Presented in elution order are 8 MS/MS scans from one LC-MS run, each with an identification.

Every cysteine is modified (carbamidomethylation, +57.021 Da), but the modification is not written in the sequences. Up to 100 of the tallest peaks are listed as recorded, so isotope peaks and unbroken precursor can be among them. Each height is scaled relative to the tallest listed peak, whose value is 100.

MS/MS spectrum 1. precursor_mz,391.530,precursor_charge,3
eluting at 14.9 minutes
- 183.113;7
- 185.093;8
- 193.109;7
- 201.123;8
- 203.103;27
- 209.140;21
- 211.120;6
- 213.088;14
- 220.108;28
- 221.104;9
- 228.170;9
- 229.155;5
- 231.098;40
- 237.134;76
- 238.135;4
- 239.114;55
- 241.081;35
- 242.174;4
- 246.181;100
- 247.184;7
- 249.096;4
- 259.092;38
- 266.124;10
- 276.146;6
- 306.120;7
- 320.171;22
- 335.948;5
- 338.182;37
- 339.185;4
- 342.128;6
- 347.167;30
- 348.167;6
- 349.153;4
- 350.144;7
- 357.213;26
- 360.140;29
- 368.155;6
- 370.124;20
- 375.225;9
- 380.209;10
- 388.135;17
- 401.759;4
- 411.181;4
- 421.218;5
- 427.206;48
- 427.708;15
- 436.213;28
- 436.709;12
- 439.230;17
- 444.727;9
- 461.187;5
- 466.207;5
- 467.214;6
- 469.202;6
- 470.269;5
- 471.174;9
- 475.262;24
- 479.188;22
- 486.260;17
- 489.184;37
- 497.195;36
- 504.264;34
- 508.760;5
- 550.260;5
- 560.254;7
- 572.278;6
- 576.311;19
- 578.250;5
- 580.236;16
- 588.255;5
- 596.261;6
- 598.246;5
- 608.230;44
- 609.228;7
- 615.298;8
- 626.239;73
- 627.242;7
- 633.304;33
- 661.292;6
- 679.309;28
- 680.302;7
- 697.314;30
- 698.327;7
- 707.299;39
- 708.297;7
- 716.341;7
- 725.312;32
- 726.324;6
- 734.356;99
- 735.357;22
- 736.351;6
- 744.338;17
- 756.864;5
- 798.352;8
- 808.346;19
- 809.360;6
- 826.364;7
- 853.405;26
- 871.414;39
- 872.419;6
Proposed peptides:
#1 TTVHTEEEVK	probable, 90%
Peak identities: 185.093 [b2-18] | 203.103 [b2] | 228.170 [y2-18] | 229.155 [y2-17] | 246.181 [y2] | 247.184 [y2 13C] | 320.171 [TVH-18 internal] | 338.182 [TVH internal] | 339.185 [TVH internal 13C] | 342.128 [TEE-18 internal] | 350.144 [HTE-18 internal] | 357.213 [y3-18] | 360.140 [TEE internal] | 368.155 [HTE internal] | 370.124 [EEE-18 internal] | 375.225 [y3] | 388.135 [EEE internal] | 421.218 [b4-18] | 427.206 [y7-18^2+] | 427.708 [y7-18^2+ 13C] | 436.213 [y7^2+] | 439.230 [b4] | 486.260 [y4-18] | 489.184 [TEEE internal] | 497.195 [HTEE internal] | 504.264 [y4] | 615.298 [y5-18] | 633.304 [y5] | 716.341 [y6-18] | 734.356 [y6] | 735.357 [y6 13C] | 798.352 [b7] | 853.405 [y7-18] | 871.414 [y7] | 872.419 [y7 13C]

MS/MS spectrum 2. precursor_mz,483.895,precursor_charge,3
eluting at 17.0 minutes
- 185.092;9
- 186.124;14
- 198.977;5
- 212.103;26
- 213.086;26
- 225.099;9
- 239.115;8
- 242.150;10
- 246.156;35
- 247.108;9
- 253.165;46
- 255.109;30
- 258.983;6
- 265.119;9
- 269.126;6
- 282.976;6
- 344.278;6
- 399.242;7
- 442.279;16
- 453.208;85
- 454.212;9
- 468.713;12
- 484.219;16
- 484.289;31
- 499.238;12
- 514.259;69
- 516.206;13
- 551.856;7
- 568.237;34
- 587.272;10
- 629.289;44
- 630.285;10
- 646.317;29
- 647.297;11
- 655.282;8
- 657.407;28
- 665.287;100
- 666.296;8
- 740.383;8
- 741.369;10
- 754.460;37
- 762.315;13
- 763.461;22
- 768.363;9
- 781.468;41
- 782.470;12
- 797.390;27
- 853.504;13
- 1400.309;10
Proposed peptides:
#1 LREDDRPDYDR	confident, 99%
Peak identities: 185.092 [PD-28 internal] | 213.086 [PD internal] | 253.165 [b2-17] | 399.242 [b3] | 453.208 [y3] | 454.212 [y3 13C] | 468.713 [y7^2+] | 499.238 [b8^2+] | 514.259 [b4] | 516.206 [REDD internal] | 568.237 [y4] | 629.289 [b5] | 665.287 [y5] | 666.296 [y5 13C] | 768.363 [b6-17]

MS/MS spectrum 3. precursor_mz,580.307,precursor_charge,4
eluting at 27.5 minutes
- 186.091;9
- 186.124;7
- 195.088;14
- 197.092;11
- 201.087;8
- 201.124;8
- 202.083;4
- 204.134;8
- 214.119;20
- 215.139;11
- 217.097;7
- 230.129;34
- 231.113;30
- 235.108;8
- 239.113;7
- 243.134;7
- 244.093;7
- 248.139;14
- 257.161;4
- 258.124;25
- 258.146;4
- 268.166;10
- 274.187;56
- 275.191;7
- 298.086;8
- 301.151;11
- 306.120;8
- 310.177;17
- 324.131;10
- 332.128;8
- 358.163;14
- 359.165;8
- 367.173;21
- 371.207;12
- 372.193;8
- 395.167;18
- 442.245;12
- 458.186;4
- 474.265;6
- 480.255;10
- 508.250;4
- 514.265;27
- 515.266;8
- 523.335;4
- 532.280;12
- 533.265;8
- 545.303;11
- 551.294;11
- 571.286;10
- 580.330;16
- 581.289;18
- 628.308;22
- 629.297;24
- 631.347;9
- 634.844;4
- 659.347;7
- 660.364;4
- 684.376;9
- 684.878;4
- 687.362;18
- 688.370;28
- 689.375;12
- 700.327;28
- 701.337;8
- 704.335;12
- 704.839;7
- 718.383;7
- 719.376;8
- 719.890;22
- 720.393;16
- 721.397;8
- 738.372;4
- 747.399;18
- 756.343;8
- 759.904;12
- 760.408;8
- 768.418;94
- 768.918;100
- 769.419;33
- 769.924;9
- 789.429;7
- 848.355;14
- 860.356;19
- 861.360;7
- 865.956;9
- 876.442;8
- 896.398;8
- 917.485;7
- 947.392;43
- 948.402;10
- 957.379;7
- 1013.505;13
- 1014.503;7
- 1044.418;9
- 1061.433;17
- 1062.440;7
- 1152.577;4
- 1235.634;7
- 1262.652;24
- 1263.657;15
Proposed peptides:
#1 QFIAEGHPAVVRHETTAAEVR	confident, 99%
Peak identities: 248.139 [a2] | 257.161 [y2-17] | 258.124 [b2-18] | 268.166 [PAV internal] | 274.187 [y2] | 275.191 [y2 13C] | 306.120 [EGH-18 internal] | 324.131 [EGH internal] | 371.207 [b3-18] | 372.193 [b3-17] | 395.167 [AEGH internal] | 442.245 [b4-18] | 474.265 [y4] | 480.255 [y13^3+] | 523.335 [PAVVR internal] | 545.303 [y5] | 571.286 [b5-18] | 628.308 [b6-18] | 629.297 [b6-17] | 634.844 [y11^2+] | 684.376 [y12^2+] | 684.878 [y12^2+ 13C] | 719.890 [y13^2+] | 720.393 [y13^2+ 13C] | 747.399 [y7] | 759.904 [y14-17^2+] | 760.408 [y14-17^2+ 13C] | 768.418 [y14^2+] | 768.918 [y14^2+ 13C] | 769.419 [y14^2+ 13C2] | 769.924 [y14^2+ 13C3] | 876.442 [y8] | 1013.505 [y9] | 1014.503 [y9 13C] | 1152.577 [y10-17]

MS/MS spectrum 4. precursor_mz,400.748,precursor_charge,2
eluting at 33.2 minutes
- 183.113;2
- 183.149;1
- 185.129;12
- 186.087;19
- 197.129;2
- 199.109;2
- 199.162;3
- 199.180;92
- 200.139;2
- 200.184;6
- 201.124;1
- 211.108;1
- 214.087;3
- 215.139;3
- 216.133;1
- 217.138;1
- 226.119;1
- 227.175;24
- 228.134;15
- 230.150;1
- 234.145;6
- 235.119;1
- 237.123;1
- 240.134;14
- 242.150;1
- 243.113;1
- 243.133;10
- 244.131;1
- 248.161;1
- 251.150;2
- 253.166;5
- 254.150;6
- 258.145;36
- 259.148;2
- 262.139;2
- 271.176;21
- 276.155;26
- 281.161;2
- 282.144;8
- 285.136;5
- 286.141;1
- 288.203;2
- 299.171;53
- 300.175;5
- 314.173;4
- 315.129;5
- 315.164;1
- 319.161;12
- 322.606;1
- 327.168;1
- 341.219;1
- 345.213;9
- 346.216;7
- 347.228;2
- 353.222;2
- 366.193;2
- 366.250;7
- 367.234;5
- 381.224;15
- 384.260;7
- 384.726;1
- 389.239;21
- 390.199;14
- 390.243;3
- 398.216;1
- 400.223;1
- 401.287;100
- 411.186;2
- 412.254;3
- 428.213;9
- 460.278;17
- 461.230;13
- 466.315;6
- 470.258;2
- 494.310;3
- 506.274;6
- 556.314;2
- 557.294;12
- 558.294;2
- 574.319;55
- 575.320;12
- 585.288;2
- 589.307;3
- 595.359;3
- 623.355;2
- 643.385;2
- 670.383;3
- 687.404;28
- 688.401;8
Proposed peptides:
#1 LLNALEK	probable, 95%
Peak identities: 185.129 [AL internal] | 186.087 [NA internal] | 199.180 [a2] | 200.139 [LN-28 internal] | 200.184 [a2 13C] | 215.139 [LE-28 internal] | 227.175 [b2] | 228.134 [LN internal] | 243.133 [LE internal] | 258.145 [y2-18] | 259.148 [y2-18 13C] | 276.155 [y2] | 299.171 [LNA internal] | 300.175 [LNA internal 13C] | 314.173 [ALE internal] | 341.219 [b3] | 384.260 [a4] | 389.239 [y3] | 390.243 [y3 13C] | 412.254 [b4] | 428.213 [NALE internal] | 460.278 [y4] | 556.314 [y5-18] | 557.294 [y5-17] | 558.294 [y5-17 13C] | 574.319 [y5] | 575.320 [y5 13C] | 670.383 [y6-17] | 687.404 [y6] | 688.401 [y6 13C]

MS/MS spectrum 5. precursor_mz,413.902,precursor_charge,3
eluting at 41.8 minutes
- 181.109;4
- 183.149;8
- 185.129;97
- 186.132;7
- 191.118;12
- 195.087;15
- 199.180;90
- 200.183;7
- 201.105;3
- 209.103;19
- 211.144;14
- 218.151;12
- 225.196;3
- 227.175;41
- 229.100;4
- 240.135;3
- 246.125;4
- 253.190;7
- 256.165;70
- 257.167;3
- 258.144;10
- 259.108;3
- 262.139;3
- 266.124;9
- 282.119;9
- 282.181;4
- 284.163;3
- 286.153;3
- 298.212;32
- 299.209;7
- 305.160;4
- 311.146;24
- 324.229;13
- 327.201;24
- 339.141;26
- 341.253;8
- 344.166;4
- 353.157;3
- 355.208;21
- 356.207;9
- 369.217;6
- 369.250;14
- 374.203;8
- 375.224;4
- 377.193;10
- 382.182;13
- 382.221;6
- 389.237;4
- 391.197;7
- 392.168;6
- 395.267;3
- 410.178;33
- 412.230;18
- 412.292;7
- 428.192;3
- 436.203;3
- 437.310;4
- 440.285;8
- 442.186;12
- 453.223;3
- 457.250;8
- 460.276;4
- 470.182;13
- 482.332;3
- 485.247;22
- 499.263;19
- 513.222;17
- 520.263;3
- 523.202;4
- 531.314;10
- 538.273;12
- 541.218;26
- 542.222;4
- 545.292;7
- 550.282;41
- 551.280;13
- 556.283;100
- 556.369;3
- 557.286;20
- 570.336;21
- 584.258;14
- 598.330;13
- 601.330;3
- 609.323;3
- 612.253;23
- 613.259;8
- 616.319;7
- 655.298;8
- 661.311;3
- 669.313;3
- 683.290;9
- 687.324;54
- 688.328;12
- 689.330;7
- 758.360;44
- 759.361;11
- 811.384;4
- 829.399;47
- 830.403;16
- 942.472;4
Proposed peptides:
#1 LLALAAMGSGHAK	confident, 99%
Peak identities: 199.180 [a2] | 200.183 [a2 13C] | 218.151 [y2] | 227.175 [b2] | 256.165 [ALA internal] | 257.167 [ALA internal 13C] | 266.124 [GHA internal] | 282.119 [SGH internal] | 298.212 [b3] | 327.201 [ALAA internal] | 339.141 [GSGH internal] | 344.166 [y7^2+] | 353.157 [SGHA internal] | 355.208 [y3] | 369.250 [LALA internal] | 412.230 [y4] | 482.332 [b5] | 499.263 [y5] | 538.273 [y6-18] | 556.283 [y6] | 557.286 [y6 13C] | 669.313 [y7-18] | 687.324 [y7] | 688.328 [y7 13C] | 689.330 [y7 13C2] | 758.360 [y8] | 759.361 [y8 13C] | 811.384 [y9-18] | 829.399 [y9] | 830.403 [y9 13C] | 942.472 [y10]
Likely also present: ERAQLLAAIEK, 3+, precursor 414.58. Ions: 286.153 [b2] | 389.237 [y3] | 460.276 [y4] | 485.247 [b4] | 531.314 [y5] | 598.330 [b5]

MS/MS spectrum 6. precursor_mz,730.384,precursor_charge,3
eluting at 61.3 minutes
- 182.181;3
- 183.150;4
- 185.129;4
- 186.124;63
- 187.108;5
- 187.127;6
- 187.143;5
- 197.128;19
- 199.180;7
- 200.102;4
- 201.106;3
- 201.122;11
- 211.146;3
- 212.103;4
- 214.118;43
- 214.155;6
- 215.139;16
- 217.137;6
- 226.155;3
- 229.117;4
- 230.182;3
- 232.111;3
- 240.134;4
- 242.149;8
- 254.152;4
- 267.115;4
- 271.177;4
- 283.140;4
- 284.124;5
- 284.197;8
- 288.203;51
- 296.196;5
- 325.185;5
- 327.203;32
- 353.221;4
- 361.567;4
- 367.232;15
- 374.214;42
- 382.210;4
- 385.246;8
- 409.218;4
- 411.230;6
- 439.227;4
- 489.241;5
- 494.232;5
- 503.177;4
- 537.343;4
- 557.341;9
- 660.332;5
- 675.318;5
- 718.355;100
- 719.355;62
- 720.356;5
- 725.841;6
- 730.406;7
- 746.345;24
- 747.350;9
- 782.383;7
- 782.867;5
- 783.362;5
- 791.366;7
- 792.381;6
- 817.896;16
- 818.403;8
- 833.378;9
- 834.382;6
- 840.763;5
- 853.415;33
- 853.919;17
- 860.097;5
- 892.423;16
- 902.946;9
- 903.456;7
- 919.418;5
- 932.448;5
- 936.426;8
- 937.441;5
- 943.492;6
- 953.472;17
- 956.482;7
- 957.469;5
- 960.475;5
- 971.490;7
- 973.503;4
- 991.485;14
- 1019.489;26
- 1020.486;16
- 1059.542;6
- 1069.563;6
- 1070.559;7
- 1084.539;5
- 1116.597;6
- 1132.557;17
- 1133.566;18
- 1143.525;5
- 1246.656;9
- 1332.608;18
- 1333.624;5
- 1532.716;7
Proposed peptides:
#1 GLLTVAALTQFRGDGAEDAQR	confident, 99%
Peak identities: 242.149 [VAA internal] | 284.197 [b3] | 367.232 [b4-18] | 374.214 [y3] | 385.246 [b4] | 489.241 [y4] | 537.343 [b6-18] | 675.318 [y12^2+] | 725.841 [y13^2+] | 746.345 [y7] | 747.350 [y7 13C] | 782.383 [y14^2+] | 817.896 [y15^2+] | 818.403 [y15^2+ 13C] | 853.415 [y16^2+] | 853.919 [y16^2+ 13C] | 902.946 [y17^2+] | 903.456 [y17^2+ 13C] | 953.472 [y18^2+] | 1332.608 [y12-17]

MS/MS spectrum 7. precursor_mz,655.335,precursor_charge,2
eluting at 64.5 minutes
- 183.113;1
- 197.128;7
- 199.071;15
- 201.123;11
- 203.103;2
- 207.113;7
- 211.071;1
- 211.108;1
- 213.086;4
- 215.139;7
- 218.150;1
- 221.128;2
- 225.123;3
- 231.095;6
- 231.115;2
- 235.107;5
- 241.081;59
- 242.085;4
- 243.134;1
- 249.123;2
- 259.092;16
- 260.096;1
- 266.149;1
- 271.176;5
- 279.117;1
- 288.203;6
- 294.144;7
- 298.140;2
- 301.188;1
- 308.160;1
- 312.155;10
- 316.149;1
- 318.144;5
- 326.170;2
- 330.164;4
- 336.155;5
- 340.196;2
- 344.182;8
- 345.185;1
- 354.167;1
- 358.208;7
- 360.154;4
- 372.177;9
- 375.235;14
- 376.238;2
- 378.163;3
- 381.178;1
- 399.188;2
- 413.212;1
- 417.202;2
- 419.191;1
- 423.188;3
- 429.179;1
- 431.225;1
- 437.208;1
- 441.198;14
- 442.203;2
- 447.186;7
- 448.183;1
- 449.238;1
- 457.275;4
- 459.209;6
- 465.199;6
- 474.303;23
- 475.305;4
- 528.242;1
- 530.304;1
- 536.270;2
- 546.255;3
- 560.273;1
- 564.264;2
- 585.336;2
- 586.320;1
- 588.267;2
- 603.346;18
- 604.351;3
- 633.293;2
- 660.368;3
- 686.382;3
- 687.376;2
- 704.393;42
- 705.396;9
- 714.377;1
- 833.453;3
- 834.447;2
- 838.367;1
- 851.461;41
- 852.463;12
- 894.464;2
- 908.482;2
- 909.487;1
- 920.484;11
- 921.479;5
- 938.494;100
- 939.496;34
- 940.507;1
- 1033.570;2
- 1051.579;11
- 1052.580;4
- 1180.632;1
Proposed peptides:
#1 [Acetyl]-SEISFTEVSLR	confident, 99%
Peak identities: 183.113 [IS-18 internal] | 201.123 [IS internal] | 207.113 [SF-28 internal] | 215.139 [EI-28 internal] | 221.128 [FT-28 internal] | 225.123 [EI-18 internal] | 231.095 [a2] | 231.115 [FT-18 internal] | 235.107 [SF internal] | 241.081 [b2-18] | 242.085 [b2-18 13C] | 243.134 [EI internal] | 249.123 [FT internal] | 259.092 [b2] | 260.096 [b2 13C] | 271.176 [y2-17] | 288.203 [y2] | 298.140 [EVS-18 internal] | 312.155 [EIS-18 internal] | 316.149 [EVS internal] | 318.144 [SFT-18 internal] | 330.164 [EIS internal] | 336.155 [SFT internal] | 344.182 [a3] | 345.185 [a3 13C] | 354.167 [b3-18] | 358.208 [y3-17] | 360.154 [FTE-18 internal] | 372.177 [b3] | 375.235 [y3] | 376.238 [y3 13C] | 378.163 [FTE internal] | 441.198 [b4-18] | 442.203 [b4-18 13C] | 449.238 [ISFT internal] | 457.275 [y4-17] | 459.209 [b4] | 465.199 [SFTE internal] | 474.303 [y4] | 475.305 [y4 13C] | 585.336 [y5-18] | 586.320 [y5-17] | 588.267 [b5-18] | 603.346 [y5] | 604.351 [y5 13C] | 686.382 [y6-18] | 704.393 [y6] | 705.396 [y6 13C] | 833.453 [y7-18] | 851.461 [y7] | 852.463 [y7 13C] | 920.484 [y8-18] | 921.479 [y8-18 13C] | 938.494 [y8] | 939.496 [y8 13C] | 940.507 [y8 13C2] | 1033.570 [y9-18] | 1051.579 [y9] | 1052.580 [y9 13C]

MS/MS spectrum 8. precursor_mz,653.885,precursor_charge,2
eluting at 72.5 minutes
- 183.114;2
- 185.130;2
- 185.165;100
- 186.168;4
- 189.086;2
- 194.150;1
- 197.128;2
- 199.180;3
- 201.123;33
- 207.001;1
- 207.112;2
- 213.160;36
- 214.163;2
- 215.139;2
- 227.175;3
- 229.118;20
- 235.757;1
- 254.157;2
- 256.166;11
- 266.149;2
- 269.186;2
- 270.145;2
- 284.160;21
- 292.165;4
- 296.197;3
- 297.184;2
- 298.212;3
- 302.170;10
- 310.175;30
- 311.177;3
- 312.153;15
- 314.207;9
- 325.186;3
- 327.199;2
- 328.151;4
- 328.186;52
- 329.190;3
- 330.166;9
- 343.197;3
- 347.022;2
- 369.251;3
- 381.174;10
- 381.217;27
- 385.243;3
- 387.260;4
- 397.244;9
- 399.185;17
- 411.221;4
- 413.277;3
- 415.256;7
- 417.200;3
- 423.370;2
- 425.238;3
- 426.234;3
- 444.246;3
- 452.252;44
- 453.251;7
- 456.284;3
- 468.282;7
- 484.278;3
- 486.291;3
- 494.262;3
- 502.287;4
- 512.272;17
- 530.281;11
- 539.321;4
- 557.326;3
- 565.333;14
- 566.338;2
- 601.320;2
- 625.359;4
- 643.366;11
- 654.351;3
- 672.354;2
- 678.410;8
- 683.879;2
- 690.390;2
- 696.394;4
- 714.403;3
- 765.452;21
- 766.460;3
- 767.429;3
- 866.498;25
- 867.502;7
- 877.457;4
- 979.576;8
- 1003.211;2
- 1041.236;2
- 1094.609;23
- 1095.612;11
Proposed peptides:
#1 VLDLTSLIAAYK	confident, 99%
Peak identities: 183.114 [SL-18 internal] | 185.130 [IA internal] | 185.165 [a2] | 186.168 [a2 13C] | 189.086 [TS internal] | 197.128 [LT-18 internal] | 199.180 [LI-28 internal] | 201.123 [SL internal] | 213.160 [b2] | 214.163 [b2 13C] | 215.139 [LT internal] | 227.175 [LI internal] | 229.118 [LD internal] | 256.166 [IAA internal] | 284.160 [LTS-18 internal] | 292.165 [y2-18] | 296.197 [SLI-18 internal] | 298.212 [LIA internal] | 302.170 [LTS internal] | 310.175 [y2] | 311.177 [y2 13C] | 312.153 [DLT-18 internal] | 314.207 [SLI internal] | 328.186 [b3] | 329.190 [b3 13C] | 330.166 [DLT internal] | 369.251 [LIAA internal] | 381.217 [y3] | 385.243 [SLIA internal] | 415.256 [LTSL internal] | 417.200 [DLTS internal] | 425.238 [y8-17^2+] | 452.252 [y4] | 453.251 [y4 13C] | 565.333 [y5] | 566.338 [y5 13C] | 678.410 [y6] | 765.452 [y7] | 766.460 [y7 13C] | 866.498 [y8] | 867.502 [y8 13C] | 979.576 [y9] | 1094.609 [y10] | 1095.612 [y10 13C]

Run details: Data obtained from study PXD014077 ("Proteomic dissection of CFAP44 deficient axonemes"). Taxonomy: Leishmania mexicana MHOM/GT/2001/U1103. Protease used: trypsin. Fragmentation was carried out by HCD, with Q Exactive as the instrument.